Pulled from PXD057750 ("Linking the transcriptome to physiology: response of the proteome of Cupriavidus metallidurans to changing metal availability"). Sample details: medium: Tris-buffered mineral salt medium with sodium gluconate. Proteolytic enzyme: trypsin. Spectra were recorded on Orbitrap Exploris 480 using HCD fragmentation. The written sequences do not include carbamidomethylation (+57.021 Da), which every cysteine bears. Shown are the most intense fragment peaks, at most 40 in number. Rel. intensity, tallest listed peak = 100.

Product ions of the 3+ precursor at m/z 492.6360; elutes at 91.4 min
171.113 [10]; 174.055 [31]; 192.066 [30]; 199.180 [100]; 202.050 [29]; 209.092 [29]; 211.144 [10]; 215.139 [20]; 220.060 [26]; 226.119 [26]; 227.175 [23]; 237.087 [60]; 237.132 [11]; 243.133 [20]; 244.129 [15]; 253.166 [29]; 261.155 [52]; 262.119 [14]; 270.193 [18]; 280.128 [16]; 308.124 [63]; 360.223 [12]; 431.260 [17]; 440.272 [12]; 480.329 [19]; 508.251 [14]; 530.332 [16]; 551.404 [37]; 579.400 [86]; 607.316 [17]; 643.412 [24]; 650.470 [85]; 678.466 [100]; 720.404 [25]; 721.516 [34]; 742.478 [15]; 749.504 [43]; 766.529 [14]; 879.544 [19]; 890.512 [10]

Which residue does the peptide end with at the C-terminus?
K = lysine.

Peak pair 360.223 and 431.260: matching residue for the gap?
Gap 71.037: alanine (A), residue mass 71.037.

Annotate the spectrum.
199.180 (a2); 261.155 (y2); 643.412 (y6); 227.175 (b2); 879.544 (y8); 431.260 (y4); 530.332 (y5); 244.129 (y2-NH3); 742.478 (y7); 508.251 (internal ELQH); 360.223 (y3); 440.272 (y8^2+)

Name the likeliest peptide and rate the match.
{"LLELQHVIVAVNK": "firm"}

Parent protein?
sulfate adenylyltransferase (cysN, Q1LJJ1), residues 147 to 159.

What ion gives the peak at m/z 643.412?
The m/z 643.412 peak is y6, meaning the last 6 residues (IVAVNK), charge 1+.